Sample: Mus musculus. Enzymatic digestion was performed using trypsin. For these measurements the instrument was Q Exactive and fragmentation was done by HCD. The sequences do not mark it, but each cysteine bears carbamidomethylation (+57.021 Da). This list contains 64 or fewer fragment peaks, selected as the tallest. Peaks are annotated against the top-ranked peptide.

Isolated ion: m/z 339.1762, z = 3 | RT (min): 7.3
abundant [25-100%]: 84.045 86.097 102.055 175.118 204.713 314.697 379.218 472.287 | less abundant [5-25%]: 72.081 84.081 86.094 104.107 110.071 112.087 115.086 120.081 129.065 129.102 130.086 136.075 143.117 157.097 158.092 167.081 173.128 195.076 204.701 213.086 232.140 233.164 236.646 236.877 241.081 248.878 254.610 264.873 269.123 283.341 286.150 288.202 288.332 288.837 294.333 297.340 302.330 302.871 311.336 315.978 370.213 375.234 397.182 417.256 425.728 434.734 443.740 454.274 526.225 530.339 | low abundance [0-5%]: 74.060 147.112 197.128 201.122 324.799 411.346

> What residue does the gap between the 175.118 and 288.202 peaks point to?
Difference 113.084, in line with leucine or isoleucine (L/I) (residue mass 113.084).

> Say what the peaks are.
[(84.05, "immonium E-H2O"), (86.10, "immonium L/I"), (102.06, "a1"), (112.09, "immonium R-NH3"), (158.09, "y1-NH3"), (175.12, "y1"), (236.65, "y4²⁺"), (241.08, "b2-H2O"), (288.20, "y2"), (314.70, "y5²⁺"), (370.21, "y6-H2O²⁺"), (375.23, "y3"), (379.22, "y6²⁺"), (434.73, "y7-H2O²⁺"), (443.74, "y7²⁺"), (454.27, "y4-H2O"), (472.29, "y4"), (526.23, "b4-H2O")]

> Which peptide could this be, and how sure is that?
EEERPSLR (99%)

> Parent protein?
Ribonuclease inhibitor (Rnh1, Q91VI7), residues 446 to 453.

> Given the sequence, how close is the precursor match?
Calculated m/z 339.1771 implies an error of -2.6 ppm.

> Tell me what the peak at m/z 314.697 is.
Identity of m/z 314.697: y5²⁺ - the last 5 residues (RPSLR), charge 2+.